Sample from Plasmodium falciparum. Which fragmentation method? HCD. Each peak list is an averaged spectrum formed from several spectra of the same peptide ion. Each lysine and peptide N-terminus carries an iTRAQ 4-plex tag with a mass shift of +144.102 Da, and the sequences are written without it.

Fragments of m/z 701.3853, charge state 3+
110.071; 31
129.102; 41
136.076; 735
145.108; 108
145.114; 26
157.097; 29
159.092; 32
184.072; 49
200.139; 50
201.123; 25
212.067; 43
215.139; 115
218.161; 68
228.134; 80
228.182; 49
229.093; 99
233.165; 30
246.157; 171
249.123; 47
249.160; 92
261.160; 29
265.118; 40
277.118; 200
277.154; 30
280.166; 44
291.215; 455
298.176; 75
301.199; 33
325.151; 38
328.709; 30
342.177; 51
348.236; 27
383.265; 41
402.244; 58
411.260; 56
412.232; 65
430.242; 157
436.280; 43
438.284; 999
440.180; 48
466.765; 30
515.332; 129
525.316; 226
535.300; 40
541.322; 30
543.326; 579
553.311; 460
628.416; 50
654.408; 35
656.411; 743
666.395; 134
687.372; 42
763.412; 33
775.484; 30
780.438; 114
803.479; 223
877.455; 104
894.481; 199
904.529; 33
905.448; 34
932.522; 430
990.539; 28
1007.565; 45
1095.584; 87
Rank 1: TPSLIFEYINNIDFK (secure, 99%)
PTMs: only the fixed ones
Monoisotopic mass: 2101.1339 Da
Backbone bonds with an ion: 13 of 14
Stretches of unproven order: P2-S3
Fragment annotation:
ion	m/z
immonium Y	136.076
intact tag	145.108
internal IN-CO	200.139
internal SL	201.123
a1	218.161
internal IN	228.134
internal NN	229.093
internal IF-CO	233.165
b1	246.157
internal FE-CO	249.123
internal YI-CO	249.160
internal IF	261.160
internal FE	277.118
internal YI	277.154
internal PSL-H2O	280.166
y1	291.215
internal PSL	298.176
internal INN	342.177
a3	402.244
internal PSLI	411.260
b3-H2O	412.232
b3	430.242
y2	438.284
internal FEY	440.180
a4	515.332
b4-H2O	525.316
y3-H2O	535.300
b4	543.326
y3	553.311
a5	628.416
b5	656.411
y4	666.395
internal PSLIFE	687.372
y5-NH3	763.412
a6	775.484
y5	780.438
b6	803.479
y6-NH3	877.455
y6	894.481
a7	904.529
b7	932.522
y7-NH3	990.539
y7	1007.565
b8	1095.584